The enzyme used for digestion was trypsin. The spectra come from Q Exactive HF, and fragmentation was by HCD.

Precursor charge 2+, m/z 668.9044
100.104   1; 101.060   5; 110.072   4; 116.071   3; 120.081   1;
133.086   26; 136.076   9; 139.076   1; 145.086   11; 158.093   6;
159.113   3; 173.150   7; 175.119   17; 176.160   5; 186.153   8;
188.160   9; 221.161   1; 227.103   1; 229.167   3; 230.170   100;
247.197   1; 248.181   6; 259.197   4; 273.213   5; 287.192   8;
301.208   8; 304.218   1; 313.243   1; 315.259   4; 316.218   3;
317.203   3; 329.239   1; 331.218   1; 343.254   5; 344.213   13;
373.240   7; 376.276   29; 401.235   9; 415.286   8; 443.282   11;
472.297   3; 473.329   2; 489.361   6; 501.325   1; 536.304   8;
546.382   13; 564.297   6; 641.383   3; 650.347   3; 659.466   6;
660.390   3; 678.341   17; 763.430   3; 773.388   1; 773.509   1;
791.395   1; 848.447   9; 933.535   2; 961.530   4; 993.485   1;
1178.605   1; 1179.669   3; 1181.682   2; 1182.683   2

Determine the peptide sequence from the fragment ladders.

Neutral precursor mass: 1335.794 Da, from m/z 668.9044 at charge 2+.

Beginning at water plus a proton (19.018), read the y ions from the C-terminus:
y1 376.276: +357.258 = K(+229.16)
y2 489.361: +113.085 = L/I
y3 546.382: +57.021 = G
y4 659.466: +113.084 = L/I
y5 773.509: +114.043 = N
Last y ion to MH+: 563.29 = an unassigned stretch

b ions read from the N-terminal end; the starting point is a proton (1.007):
b1 287.192: +286.185 = G with the terminal +229.16
b2 401.235: +114.043 = N
b3 564.297: +163.062 = Y
b4 678.341: +114.044 = N
b6 848.447: +170.106 = a gap that could be A + V, or G + L/I
b7 961.530: +113.083 = L/I
Step from the last b ion to MH+ less water: 357.26 = K(+229.16)

The peptide (+229.16)-GNYNLGIK(+229.16) is the match, with a theoretical mass of 1335.792 Da. These steps cannot tell L from I.

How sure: 99%
Assigned peaks: 136.076 is imm Y | 230.170 is whole tag | 259.197 is a1 | 287.192 is b1 | 373.240 is a2 | 376.276 is y1 | 401.235 is b2 | 489.361 is y2 | 536.304 is a3 | 546.382 is y3 | 564.297 is b3 | 650.347 is a4 | 659.466 is y4 | 660.390 is prec-NH3^2 | 678.341 is b4 | 773.509 is y5 | 848.447 is b6 | 933.535 is a7 | 961.530 is b7